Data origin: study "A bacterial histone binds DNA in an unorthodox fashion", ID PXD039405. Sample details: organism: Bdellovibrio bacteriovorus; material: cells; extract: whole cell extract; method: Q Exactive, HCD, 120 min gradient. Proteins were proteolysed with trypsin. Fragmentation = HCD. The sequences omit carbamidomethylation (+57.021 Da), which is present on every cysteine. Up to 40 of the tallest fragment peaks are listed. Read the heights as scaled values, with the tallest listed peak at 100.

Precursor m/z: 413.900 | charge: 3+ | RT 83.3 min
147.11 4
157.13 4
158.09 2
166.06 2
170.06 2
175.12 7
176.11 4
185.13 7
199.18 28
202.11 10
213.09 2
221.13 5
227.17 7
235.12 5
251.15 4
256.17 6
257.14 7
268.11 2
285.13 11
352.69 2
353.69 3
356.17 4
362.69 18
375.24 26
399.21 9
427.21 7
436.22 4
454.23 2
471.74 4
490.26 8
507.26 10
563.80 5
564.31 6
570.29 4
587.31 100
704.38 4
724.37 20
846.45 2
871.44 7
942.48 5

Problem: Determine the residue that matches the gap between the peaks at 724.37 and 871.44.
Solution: Gap: 147.07 | Match: phenylalanine (F) | Residue mass: 147.07

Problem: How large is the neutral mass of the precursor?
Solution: Mass (neutral) 1238.678 Da, computed as (m/z − 1.00728) × 3.

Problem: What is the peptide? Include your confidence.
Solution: ILAAFHPDLSR (99%)

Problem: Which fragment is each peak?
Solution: 175.12 [y_1 +R], 375.24 [y_3 +LS], 490.26 [y_4 +D], 587.31 [y_5 +P], 724.37 [y_6 +H], 362.69 [y_6++], 871.44 [y_7 +F], 436.22 [y_7++], 942.48 [y_8 +A], 471.74 [y_8++], 507.26 [y_9++ +A], 563.80 [y_10++ +L], 227.17 [b_2 +IL], 158.09 [y_1-NH3], 570.29 [y_5-NH3], 353.69 [y_6-H2O++], 199.18 [a_2], 157.13 [internal LA-CO], 185.13 [internal LA], 213.09 [internal PD], 235.12 [internal HP], 256.17 [internal LAA], 257.14 [internal FH-CO], 285.13 [internal FH], 356.17 [internal AFH], 427.21 [internal AAFH], 564.31 [y_10++ iso1]